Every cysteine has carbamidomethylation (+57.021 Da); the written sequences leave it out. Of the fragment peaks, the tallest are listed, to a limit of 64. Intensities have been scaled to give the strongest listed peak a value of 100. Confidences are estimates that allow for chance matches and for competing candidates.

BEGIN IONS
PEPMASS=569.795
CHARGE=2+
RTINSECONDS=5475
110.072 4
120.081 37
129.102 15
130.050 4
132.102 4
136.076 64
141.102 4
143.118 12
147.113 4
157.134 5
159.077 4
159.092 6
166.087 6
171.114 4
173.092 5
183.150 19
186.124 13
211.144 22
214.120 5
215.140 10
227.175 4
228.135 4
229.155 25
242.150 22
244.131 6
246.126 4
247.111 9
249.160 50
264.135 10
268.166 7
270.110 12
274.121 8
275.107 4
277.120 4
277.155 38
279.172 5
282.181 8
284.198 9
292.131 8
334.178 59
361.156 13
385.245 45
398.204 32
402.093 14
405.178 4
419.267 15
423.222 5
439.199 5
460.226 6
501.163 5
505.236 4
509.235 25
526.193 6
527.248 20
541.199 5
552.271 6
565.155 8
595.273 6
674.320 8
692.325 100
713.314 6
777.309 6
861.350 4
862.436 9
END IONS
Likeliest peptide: YLGIPGDKEF
Confidence: almost certain, 99%
Elemental formula: C54H79N11O16 | Calculated mass: 1137.5706 Da | Share of listed intensity explained: 59% | Bonds covered: 6 of 9 | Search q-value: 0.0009 | From protein: thioredoxin-disulfide reductase (NADPH) (txnrd3, A0A8M1PCD1) | Species: Danio rerio | Measured neutral mass: 1137.575 Da | Termini: one end was not made by the enzyme | Order not shown by the fragments: Y1-L2, G6-D7, K8-E9
Marked peaks: {"120.081": "imm F", "136.076": "imm Y", "143.118": "int. LG-CO", "166.087": "y1", "171.114": "int. LG", "183.150": "int. IP-CO", "211.144": "int. IP", "244.131": "int. DK", "249.160": "a2", "268.166": "int. GIP", "270.110": "int. PGD", "277.120": "y2-H2O", "277.155": "b2", "284.198": "int. LGI", "334.178": "b3", "398.204": "int. PGDK", "423.222": "y3", "527.248": "int. PGDKE", "595.273": "y5", "674.320": "y6-H2O", "692.325": "y6", "862.436": "y8"}

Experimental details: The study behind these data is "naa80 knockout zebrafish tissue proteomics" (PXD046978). The biological source of the sample is Danio rerio. The sample: material: gut; genotype: wild type. The peptides come from proteins digested with trypsin. Acquisition: HCD on Orbitrap Exploris 480.